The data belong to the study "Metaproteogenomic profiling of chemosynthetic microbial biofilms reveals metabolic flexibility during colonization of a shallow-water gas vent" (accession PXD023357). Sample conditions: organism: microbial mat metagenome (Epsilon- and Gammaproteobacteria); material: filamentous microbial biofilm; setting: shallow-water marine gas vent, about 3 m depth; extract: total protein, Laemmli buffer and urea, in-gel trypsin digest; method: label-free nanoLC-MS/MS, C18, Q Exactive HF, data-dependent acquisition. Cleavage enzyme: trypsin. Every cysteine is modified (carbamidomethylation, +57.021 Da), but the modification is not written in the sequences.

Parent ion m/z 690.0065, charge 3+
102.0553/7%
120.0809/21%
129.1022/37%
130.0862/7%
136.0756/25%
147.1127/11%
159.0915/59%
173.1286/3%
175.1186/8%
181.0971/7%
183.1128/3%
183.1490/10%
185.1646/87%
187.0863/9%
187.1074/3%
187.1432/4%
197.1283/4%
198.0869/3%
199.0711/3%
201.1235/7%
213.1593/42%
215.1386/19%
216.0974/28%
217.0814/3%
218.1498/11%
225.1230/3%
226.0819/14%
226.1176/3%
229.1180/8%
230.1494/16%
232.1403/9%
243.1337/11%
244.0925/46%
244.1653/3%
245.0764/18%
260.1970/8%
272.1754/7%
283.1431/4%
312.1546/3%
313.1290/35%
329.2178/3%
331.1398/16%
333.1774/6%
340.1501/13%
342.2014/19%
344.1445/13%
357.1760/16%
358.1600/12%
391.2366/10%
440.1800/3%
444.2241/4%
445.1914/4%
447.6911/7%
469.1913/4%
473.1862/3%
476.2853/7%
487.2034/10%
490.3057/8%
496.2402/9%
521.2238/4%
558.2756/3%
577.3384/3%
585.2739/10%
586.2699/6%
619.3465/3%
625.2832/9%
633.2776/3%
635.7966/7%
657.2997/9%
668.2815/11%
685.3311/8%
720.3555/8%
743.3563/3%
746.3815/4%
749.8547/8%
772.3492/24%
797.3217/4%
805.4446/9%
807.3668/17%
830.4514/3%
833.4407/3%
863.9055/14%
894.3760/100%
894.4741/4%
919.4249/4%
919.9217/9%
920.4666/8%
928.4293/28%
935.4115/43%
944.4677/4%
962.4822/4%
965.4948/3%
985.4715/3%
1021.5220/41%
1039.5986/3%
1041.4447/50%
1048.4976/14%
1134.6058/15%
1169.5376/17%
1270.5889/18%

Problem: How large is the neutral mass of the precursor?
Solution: The calculation (m/z − 1.00728) × 3 returns 2066.998 Da.

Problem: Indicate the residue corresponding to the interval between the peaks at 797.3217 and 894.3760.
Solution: It works out to 97.0543, which fits proline (P) (residue mass 97.0528).

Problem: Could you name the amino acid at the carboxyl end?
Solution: Residue: arginine (R).

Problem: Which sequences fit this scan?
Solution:
  VIEIDEVTKFPECFEGR: 0.99

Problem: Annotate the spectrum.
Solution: [(175.1186, "y1"), (232.1403, "y2"), (181.0971, "y3 2+"), (668.2815, "y5"), (797.3217, "y6"), (894.3760, "y7"), (447.6911, "y7 2+"), (1041.4447, "y8"), (521.2238, "y8 2+"), (1169.5376, "y9"), (585.2739, "y9 2+"), (1270.5889, "y10"), (635.7966, "y10 2+"), (685.3311, "y11 2+"), (749.8547, "y12 2+"), (807.3668, "y13 2+"), (863.9055, "y14 2+"), (928.4293, "y15 2+"), (213.1593, "b2"), (342.2014, "b3"), (919.4249, "y15-H2O 2+"), (919.9217, "y15-NH3 2+"), (185.1646, "a2"), (329.2178, "int VTK"), (340.1501, "int EID-H2O"), (344.1445, "int DEV"), (358.1600, "int EID"), (445.1914, "int DEVT"), (476.2853, "int VTKF"), (487.2034, "int EIDE"), (102.0553, "imm E"), (120.0809, "imm F")]

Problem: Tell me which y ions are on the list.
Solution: y1, y2, y3, y5, y6, y7, y8, y9, y10, y11, y12, y13, y14 and y15.

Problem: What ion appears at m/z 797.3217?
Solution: Identity of m/z 797.3217: y6 - the last 6 residues (ECFEGR), charge 1+.

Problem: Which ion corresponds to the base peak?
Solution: m/z 894.3760 is due to y7, that is, the last 7 residues (PECFEGR), charge 1+.